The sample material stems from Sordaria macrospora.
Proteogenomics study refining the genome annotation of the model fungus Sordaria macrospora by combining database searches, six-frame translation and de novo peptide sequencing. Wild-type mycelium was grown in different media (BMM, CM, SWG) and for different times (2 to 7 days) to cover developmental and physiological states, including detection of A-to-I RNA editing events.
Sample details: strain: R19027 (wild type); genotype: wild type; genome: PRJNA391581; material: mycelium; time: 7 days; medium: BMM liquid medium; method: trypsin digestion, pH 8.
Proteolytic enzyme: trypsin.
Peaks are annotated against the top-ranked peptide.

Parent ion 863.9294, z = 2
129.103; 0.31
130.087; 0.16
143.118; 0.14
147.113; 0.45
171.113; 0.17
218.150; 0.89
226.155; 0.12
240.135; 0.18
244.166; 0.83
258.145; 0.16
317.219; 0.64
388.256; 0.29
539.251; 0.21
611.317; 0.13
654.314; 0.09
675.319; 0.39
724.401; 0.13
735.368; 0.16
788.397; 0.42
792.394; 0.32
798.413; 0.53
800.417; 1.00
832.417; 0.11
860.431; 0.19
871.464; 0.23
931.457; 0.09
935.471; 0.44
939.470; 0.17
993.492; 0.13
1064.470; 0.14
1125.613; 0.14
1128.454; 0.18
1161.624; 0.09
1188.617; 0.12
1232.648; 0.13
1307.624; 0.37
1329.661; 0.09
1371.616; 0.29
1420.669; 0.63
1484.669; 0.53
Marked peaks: y1 = 147.113, y2 = 218.150, y3 = 317.219, y4 = 388.256, y5 = 539.251, y7 = 735.368, y8 = 792.394, y9 = 939.470, b5 = 675.319, b6 = 788.397, b7 = 935.471, b10 = 1188.617, y1-18 = 129.103, y1-17 = 130.087, b5-64 = 611.317, b6-64 = 724.401, b7-64 = 871.464
First choice: IM(+15.99)REEIFGPVC(+47.98)AVAK
Confidence in the match: 90%
Precursor error: +0.7 ppm
Cleavages seen: 9 of 14
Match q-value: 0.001
Protein: Aldehyde dehydrogenase (SMACR_08869, A0A8S8ZEQ2)
Position in protein: 393-407
Organism: Sordaria macrospora
Observed mass: 1725.844 Da